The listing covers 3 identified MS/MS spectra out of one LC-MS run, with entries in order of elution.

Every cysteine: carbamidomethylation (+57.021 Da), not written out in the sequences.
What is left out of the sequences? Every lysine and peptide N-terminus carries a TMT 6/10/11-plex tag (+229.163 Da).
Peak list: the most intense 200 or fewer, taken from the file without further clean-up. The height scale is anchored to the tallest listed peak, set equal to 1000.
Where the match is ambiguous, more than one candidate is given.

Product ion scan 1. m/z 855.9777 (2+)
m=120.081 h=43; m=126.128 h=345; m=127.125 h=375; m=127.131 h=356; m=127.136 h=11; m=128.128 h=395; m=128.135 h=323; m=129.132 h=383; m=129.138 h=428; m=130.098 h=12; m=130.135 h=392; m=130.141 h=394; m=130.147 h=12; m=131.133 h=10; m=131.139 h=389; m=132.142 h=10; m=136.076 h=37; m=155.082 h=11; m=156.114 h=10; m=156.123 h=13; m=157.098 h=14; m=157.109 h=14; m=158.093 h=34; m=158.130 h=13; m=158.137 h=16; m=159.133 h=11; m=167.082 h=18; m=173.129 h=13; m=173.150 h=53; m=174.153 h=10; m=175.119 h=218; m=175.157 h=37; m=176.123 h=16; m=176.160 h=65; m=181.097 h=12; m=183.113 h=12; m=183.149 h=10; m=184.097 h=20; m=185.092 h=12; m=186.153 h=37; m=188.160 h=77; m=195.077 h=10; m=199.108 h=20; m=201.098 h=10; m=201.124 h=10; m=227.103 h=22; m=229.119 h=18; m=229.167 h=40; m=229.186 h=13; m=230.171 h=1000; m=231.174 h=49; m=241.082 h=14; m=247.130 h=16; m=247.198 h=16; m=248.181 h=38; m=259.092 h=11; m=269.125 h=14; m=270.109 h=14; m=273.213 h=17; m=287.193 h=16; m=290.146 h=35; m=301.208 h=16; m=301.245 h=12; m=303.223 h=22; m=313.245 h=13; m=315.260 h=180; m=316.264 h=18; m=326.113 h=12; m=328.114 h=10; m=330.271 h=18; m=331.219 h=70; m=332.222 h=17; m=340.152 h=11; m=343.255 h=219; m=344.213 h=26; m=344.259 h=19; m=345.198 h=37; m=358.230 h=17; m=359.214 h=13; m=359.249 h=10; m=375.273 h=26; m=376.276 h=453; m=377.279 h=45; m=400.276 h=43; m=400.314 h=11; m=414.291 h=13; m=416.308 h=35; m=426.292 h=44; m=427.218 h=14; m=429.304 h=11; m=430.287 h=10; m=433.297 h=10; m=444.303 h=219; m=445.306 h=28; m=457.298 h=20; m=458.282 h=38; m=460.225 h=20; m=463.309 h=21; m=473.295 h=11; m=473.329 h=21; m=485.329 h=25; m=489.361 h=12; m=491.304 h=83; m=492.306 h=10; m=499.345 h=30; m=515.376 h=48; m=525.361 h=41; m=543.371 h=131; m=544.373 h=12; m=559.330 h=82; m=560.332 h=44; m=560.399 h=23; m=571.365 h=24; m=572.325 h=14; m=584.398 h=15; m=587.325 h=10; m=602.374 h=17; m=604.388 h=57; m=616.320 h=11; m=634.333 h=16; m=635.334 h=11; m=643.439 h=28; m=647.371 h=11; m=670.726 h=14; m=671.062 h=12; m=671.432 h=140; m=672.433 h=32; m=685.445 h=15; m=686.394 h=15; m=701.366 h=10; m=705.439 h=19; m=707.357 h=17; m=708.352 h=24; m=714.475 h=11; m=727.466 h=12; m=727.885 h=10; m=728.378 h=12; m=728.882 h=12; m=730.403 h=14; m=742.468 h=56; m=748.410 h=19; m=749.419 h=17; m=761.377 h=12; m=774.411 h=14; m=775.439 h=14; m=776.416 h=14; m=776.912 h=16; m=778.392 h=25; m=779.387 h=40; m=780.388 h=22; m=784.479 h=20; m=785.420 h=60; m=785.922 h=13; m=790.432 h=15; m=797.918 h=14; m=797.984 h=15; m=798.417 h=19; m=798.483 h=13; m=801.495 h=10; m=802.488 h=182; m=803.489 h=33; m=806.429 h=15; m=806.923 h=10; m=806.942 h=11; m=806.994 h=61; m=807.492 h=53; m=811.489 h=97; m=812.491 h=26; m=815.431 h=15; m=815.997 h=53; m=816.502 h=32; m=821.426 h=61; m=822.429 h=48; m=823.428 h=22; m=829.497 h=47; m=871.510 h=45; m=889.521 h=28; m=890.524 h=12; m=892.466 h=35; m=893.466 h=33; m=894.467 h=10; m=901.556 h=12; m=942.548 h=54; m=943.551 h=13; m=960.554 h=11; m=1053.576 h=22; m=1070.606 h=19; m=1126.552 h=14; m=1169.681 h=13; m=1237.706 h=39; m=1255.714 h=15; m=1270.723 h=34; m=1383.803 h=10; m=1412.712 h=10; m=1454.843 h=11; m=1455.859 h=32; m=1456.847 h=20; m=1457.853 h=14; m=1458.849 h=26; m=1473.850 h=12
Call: ITVQAS(+79.97)PTLDK
ID confidence: very high, 99%
Chemical formula: C67[13C]8H130N15[15N]2O25P; Calculated mass: 1709.9370 Da; Measured neutral mass: 1709.941 Da; Stretches of unproven order: none
What each peak is: 126.128 = tag reporter; 127.125 = tag reporter; 127.131 = tag reporter; 127.136 = tag reporter; 128.128 = tag reporter; 128.135 = tag reporter; 129.132 = tag reporter; 129.138 = tag reporter; 130.135 = tag reporter; 130.141 = tag reporter; 130.147 = tag reporter; 131.133 = tag reporter; 131.139 = tag reporter; 132.142 = tag reporter 13C; 173.129 = int. TV-CO; 181.097 = int. PT-H2O; 183.113 = int. TV-H2O; 199.108 = int. PT; 201.124 = int. TV; 229.119 = int. LD; 230.171 = tag ion; 231.174 = tag ion 13C; 315.260 = a1; 316.264 = a1 13C; 343.255 = b1; 344.259 = b1 13C; 359.249 = y1-NH3; 376.276 = y1; 377.279 = y1 13C; 416.308 = a2; 426.292 = b2-H2O; 427.218 = int. PTLD; 444.303 = b2; 445.306 = b2 13C; 473.295 = y2-H2O; 491.304 = y2; 492.306 = y2 13C; 515.376 = a3; 525.361 = b3-H2O; 543.371 = b3; 544.373 = b3 13C; 604.388 = y3; 634.333 = y9²⁺; 643.439 = a4; 671.432 = b4; 672.433 = b4 13C; 705.439 = y4; 714.475 = a5; 742.468 = b5; 784.479 = y5-H2O; 802.488 = y5; 803.489 = y5 13C; 806.994 = parent-H3PO4²⁺; 807.492 = parent-H3PO4²⁺ 13C; 811.489 = b6-H3PO4; 812.491 = b6-H3PO4 13C; 871.510 = y6-H3PO4; 942.548 = y7-H3PO4; 943.551 = y7-H3PO4 13C; 1070.606 = y8-H3PO4; 1169.681 = y9-H3PO4; 1237.706 = b10-H3PO4; 1270.723 = y10-H3PO4

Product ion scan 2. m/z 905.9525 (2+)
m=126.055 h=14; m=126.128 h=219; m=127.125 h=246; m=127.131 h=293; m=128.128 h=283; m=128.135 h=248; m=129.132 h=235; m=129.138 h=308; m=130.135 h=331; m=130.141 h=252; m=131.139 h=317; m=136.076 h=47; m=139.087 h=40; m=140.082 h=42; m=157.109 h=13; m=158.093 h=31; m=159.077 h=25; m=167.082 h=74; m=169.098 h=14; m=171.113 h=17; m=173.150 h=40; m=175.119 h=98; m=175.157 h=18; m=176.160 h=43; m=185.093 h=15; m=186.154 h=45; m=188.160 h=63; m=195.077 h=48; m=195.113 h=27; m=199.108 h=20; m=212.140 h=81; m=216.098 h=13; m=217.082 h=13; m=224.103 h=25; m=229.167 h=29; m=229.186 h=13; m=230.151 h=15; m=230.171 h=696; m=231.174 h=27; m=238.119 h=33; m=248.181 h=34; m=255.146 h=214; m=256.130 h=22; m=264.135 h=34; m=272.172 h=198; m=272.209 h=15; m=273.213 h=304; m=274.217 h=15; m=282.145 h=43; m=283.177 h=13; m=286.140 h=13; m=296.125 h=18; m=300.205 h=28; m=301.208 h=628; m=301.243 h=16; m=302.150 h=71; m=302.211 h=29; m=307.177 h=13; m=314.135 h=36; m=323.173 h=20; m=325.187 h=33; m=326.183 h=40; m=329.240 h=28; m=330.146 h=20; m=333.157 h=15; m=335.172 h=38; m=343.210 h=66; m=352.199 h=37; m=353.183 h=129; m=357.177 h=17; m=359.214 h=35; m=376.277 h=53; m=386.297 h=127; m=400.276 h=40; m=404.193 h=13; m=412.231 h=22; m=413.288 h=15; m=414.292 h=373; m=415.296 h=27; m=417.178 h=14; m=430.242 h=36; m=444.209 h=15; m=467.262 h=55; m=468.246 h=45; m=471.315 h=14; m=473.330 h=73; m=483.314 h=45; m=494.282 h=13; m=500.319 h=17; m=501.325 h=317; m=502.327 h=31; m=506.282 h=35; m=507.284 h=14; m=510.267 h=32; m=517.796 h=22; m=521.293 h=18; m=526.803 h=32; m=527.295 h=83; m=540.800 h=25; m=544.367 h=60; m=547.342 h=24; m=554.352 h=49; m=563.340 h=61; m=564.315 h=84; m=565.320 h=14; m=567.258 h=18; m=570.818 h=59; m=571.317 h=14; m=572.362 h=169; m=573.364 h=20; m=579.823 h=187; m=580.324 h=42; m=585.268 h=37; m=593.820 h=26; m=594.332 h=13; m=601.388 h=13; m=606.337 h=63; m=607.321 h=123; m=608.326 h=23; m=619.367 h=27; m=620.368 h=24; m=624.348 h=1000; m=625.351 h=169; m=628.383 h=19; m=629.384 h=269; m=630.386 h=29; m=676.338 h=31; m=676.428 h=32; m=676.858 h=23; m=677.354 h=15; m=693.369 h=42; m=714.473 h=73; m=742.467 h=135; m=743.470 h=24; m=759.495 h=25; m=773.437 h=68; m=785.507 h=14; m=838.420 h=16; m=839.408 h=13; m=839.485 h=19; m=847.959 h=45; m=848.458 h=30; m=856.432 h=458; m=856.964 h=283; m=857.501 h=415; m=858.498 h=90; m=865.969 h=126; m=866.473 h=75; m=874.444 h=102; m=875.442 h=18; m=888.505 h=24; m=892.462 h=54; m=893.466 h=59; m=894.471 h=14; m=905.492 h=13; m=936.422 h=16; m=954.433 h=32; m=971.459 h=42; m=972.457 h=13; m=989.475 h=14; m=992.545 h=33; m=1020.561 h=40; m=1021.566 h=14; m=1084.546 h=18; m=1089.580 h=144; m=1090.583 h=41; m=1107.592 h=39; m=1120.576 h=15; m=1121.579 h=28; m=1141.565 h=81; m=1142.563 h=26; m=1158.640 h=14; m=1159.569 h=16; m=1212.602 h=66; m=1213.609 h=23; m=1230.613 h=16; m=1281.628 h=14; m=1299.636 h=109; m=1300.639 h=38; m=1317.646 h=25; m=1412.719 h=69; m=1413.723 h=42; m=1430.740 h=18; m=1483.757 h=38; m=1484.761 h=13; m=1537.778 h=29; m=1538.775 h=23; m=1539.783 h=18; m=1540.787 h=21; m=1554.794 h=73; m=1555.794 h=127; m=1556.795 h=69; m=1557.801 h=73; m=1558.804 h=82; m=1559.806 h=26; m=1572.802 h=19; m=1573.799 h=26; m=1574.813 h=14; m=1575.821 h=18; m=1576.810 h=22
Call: ALSAGLDYS(+79.97)PPSAPR
ID confidence: very high, 99%
Chemical formula: C74[13C]4H125N19[15N]O27P; Calculated mass: 1809.8865 Da; Measured neutral mass: 1809.890 Da; Stretches of unproven order: none
What each peak is: 126.128 = tag reporter; 127.125 = tag reporter; 127.131 = tag reporter; 128.128 = tag reporter; 128.135 = tag reporter; 129.132 = tag reporter; 129.138 = tag reporter; 130.135 = tag reporter; 130.141 = tag reporter; 131.139 = tag reporter; 136.076 = imm(Y); 157.109 = y1-H2O; 158.093 = y1-NH3; 159.077 = int. SA; 167.082 = int. PS-H2O; 169.098 = int. AP; 171.113 = int. GL; 175.119 = y1; 185.093 = int. PS; 195.113 = int. PP; 216.098 = int. SAG; 230.171 = tag ion; 231.174 = tag ion 13C; 238.119 = int. PSA-H2O; 255.146 = y2-NH3; 256.130 = int. PSA; 264.135 = int. PPS-H2O; 272.172 = y2; 273.213 = a1; 274.217 = a1 13C; 282.145 = int. PPS; 286.140 = int. GLD; 301.208 = b1; 302.211 = b1 13C; 326.183 = y3-NH3; 343.210 = y3; 353.183 = int. PPSA; 357.177 = int. AGLD; 386.297 = a2; 412.231 = y4-H2O; 414.292 = b2; 415.296 = b2 13C; 430.242 = y4; 473.330 = a3; 483.314 = b3-H2O; 501.325 = b3; 502.327 = b3 13C; 510.267 = y5-NH3; 527.295 = y5; 544.367 = a4; 554.352 = b4-H2O; 572.362 = b4; 573.364 = b4 13C; 601.388 = a5; 606.337 = y6-H2O; 607.321 = y6-NH3; 608.326 = y6-NH3 13C; 624.348 = y6; 625.351 = y6 13C; 629.384 = b5; 630.386 = b5 13C; 693.369 = y7-H3PO4; 714.473 = a6; 742.467 = b6; 743.470 = b6 13C; 839.485 = b7-H2O; 856.432 = y8-H3PO4; 856.964 = parent-H3PO4²⁺; 857.501 = b7; 858.498 = b7 13C; 971.459 = y9-H3PO4; 972.457 = y9-H3PO4 13C; 1020.561 = b8; 1021.566 = b8 13C; 1084.546 = y10-H3PO4; 1089.580 = b9-H3PO4; 1090.583 = b9-H3PO4 13C; 1141.565 = y11-H3PO4; 1142.563 = y11-H3PO4 13C; 1212.602 = y12-H3PO4; 1213.609 = y12-H3PO4 13C; 1299.636 = y13-H3PO4; 1300.639 = y13-H3PO4 13C; 1412.719 = y14-H3PO4; 1413.723 = y14-H3PO4 13C

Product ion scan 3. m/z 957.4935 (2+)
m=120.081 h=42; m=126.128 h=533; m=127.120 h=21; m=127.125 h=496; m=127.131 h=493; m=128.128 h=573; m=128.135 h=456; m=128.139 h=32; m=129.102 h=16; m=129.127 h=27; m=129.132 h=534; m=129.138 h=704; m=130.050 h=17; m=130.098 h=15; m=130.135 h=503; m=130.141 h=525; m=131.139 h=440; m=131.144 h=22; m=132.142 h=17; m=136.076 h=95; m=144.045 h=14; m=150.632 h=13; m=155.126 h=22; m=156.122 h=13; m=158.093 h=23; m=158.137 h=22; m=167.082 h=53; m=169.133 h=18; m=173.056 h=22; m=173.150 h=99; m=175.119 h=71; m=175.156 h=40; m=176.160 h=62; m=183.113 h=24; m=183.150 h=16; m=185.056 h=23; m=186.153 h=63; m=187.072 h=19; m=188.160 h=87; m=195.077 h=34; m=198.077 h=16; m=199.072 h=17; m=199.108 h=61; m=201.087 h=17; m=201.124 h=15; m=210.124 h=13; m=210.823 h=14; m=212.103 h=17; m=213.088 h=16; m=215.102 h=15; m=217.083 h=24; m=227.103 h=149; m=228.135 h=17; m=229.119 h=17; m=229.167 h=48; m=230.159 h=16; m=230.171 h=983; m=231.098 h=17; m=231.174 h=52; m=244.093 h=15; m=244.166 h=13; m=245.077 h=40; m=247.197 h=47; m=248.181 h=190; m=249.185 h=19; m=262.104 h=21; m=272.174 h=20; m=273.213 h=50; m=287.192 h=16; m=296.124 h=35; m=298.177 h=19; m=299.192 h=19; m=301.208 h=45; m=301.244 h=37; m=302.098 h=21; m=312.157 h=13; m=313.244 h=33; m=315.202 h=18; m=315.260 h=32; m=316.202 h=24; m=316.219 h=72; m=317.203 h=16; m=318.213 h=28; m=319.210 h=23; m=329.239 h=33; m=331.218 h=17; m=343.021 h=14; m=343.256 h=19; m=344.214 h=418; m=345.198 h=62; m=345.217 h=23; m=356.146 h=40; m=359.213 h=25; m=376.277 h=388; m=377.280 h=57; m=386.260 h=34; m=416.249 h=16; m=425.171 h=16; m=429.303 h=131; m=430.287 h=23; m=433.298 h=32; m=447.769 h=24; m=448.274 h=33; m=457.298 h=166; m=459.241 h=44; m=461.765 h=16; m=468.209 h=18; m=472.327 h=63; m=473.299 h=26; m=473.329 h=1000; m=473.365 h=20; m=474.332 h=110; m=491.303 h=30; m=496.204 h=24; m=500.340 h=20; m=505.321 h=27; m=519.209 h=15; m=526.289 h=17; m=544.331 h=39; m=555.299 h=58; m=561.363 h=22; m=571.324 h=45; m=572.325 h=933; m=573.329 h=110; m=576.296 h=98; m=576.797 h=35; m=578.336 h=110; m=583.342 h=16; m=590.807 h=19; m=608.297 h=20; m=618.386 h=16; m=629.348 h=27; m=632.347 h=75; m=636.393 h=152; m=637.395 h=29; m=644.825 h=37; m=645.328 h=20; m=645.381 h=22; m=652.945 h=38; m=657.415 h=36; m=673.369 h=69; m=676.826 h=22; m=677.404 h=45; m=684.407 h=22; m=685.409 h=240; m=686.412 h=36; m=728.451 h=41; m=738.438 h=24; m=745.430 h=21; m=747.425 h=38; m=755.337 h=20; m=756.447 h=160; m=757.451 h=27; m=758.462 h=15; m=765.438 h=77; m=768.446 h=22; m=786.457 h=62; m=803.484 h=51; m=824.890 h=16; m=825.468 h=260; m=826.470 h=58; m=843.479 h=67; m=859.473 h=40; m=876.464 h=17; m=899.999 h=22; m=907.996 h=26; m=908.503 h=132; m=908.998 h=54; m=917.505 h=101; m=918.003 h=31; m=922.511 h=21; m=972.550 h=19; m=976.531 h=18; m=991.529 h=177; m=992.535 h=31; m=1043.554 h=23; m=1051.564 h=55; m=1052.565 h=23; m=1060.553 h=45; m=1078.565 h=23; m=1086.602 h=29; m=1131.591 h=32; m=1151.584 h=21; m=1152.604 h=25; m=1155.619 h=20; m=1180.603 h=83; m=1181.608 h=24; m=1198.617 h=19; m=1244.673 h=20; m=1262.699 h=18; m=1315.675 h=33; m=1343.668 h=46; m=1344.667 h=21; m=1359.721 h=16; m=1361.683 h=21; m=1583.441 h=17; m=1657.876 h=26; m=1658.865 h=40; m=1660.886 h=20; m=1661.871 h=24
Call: NLDLAS(+79.97)PEEYPK
ID confidence: very high, 99%
Chemical formula: C77[13C]8H135N16[15N]2O29P; Calculated mass: 1912.9589 Da; Measured neutral mass: 1912.972 Da; Stretches of unproven order: P7-E8
What each peak is: 126.128 = tag reporter; 127.120 = tag reporter; 127.125 = tag reporter; 127.131 = tag reporter; 128.128 = tag reporter; 128.135 = tag reporter; 128.139 = tag reporter; 129.127 = tag reporter; 129.132 = tag reporter; 129.138 = tag reporter; 130.135 = tag reporter; 130.141 = tag reporter; 131.139 = tag reporter; 131.144 = tag reporter; 132.142 = tag reporter 13C; 136.076 = imm(Y); 199.108 = int. PE-CO; 201.124 = int. LD-CO; 227.103 = int. PE; 229.119 = int. LD; 230.171 = tag ion; 231.174 = tag ion 13C; 316.219 = a1; 344.214 = b1; 345.217 = b1 13C; 356.146 = int. PEE; 376.277 = y1; 377.280 = y1 13C; 429.303 = a2; 457.298 = b2; 473.329 = y2; 474.332 = y2 13C; 519.209 = int. PEEY; 544.331 = a3; 555.299 = b3-NH3; 572.325 = b3; 573.329 = b3 13C; 618.386 = y3-H2O; 636.393 = y3; 637.395 = y3 13C; 657.415 = a4; 685.409 = b4; 686.412 = b4 13C; 728.451 = a5; 738.438 = b5-H2O; 747.425 = y4-H2O; 756.447 = b5; 757.451 = b5 13C; 765.438 = y4; 825.468 = b6-H3PO4; 826.470 = b6-H3PO4 13C; 876.464 = y5-H2O; 908.503 = parent-H3PO4²⁺; 908.998 = parent-H3PO4²⁺ 13C; 991.529 = y6; 992.535 = y6 13C; 1051.564 = b8-H3PO4; 1052.565 = b8-H3PO4 13C; 1060.553 = y7-H3PO4; 1131.591 = y8-H3PO4; 1180.603 = b9-H3PO4; 1181.608 = b9-H3PO4 13C; 1244.673 = y9-H3PO4; 1343.668 = b10-H3PO4; 1344.667 = b10-H3PO4 13C

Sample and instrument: Source species: Mus musculus. The study asks which phosphorylation sites in mouse cortical neurons depend on the kinase SLK. Cultured neurons were transduced with control or shRNA against Slk lentivirus (5 replicates each), TMT10plex-labelled, combined, phospho-enriched and fractionated, so each run holds all conditions mixed. Sample conditions: material: cultured cortical neurons; time: 14-15 days in vitro; medium: Basal Medium Eagle with B-27, FBS, glucose, L-glutamine; extract: phosphopeptide enrichment; mixed conditions: control vector (channels 126-128C) and Slk knockdown shRNA (channels 129N-131). Protease: trypsin. The instrument in this experiment was Q Exactive; ions were fragmented by HCD.